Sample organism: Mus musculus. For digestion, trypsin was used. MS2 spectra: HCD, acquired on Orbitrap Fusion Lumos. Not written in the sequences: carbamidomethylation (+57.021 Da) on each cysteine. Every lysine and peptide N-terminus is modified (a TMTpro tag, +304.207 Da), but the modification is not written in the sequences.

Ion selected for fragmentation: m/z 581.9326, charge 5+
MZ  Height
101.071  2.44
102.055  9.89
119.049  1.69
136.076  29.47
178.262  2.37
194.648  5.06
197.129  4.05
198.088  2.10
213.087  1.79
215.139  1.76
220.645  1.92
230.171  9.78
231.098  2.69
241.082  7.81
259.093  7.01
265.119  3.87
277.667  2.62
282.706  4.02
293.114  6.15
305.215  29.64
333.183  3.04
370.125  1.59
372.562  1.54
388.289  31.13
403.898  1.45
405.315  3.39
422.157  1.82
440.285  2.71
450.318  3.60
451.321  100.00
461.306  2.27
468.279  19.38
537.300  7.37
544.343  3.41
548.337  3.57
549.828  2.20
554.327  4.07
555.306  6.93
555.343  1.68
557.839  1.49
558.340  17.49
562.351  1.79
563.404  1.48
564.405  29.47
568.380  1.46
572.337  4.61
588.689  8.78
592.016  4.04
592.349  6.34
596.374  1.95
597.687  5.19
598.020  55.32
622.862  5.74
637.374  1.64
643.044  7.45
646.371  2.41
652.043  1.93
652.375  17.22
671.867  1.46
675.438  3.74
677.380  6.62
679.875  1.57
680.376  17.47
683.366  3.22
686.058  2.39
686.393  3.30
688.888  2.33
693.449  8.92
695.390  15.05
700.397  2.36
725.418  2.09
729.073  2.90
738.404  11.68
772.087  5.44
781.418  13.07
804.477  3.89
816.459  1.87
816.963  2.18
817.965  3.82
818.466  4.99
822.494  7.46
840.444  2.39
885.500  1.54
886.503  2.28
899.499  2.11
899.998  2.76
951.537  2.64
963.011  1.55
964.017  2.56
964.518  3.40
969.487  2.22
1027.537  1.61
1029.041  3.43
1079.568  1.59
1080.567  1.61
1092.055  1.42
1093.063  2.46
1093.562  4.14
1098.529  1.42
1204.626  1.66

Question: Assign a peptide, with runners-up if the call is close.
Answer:
- YSQKEDKYEEEIK [high]

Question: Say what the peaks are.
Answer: 101.071 imm. Q, 102.055 imm. E, 136.076 imm. Y, 231.098 int EE-28, 241.082 int EE-18, 259.093 int EE, 265.119 int YE-28, 282.706 y(2)^2, 293.114 int YE, 305.215 tag ion, 422.157 int YEE, 440.285 a(1), 451.321 y(1), 468.279 b(1), 537.300 b(2)-18, 544.343 int KE-18, 548.337 int DK, 549.828 b(4)-17^2, 555.306 b(2), 558.340 b(4)^2, 562.351 int KE, 564.405 y(2), 568.380 int KY-28, 596.374 int KY, 598.020 b(7)^3, 622.862 b(5)^2, 652.375 b(8)^3, 671.867 b(6)-17^2, 675.438 y(3)-18, 677.380 int KED, 680.376 b(6)^2, 683.366 b(3), 693.449 y(3), 695.390 b(9)^3, 725.418 int KYE, 738.404 b(10)^3, 781.418 b(11)^3, 804.477 y(4)-18, 822.494 y(4), 840.444 int EDKY, 951.537 y(5)

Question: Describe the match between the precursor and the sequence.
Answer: Error in ppm: +1.4 (calculated m/z 581.9318).

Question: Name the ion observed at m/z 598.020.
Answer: The identity of the m/z 598.020 peak is b(7)^3: the first 7 residues (YSQKEDK), charge 3+.